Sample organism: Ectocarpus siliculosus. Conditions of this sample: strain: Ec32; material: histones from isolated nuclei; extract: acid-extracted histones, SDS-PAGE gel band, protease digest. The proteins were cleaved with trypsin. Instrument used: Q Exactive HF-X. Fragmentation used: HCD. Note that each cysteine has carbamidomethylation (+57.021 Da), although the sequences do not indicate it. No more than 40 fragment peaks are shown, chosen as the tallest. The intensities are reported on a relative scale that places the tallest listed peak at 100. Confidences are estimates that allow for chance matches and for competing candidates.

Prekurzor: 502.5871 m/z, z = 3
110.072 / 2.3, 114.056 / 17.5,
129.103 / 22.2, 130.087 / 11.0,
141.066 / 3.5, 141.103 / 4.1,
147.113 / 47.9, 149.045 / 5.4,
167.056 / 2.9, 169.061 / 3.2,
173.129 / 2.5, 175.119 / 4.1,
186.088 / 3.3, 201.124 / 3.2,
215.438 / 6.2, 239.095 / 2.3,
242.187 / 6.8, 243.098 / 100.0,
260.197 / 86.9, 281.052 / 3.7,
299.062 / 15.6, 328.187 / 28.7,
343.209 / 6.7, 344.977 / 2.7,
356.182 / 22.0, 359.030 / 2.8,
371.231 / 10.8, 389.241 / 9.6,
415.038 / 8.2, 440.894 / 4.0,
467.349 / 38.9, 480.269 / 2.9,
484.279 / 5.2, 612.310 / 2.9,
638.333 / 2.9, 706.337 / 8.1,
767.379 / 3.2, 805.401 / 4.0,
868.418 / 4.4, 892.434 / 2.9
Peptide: ANPAGNLTESAHPAR (fairly confident)
Modified residues: none; Calculated mass: 1504.7383 Da; Mass error: +0.8 ppm; Share of listed intensity explained: 8%; From protein: Nucleolar protein 10 (Esi_0236_0008, D7FSK9); Residues: 19-33; Organism: Ectocarpus siliculosus
Annotation:
- y3, 343.209
- b9, 868.418
- y1, 175.119
- y13(3+), 440.894
- b2, 186.088
- y7, 767.379
- b2-NH3, 169.061
- y12(2+), 612.310
- y4, 480.269
- b7, 638.333
- imm. H, 110.072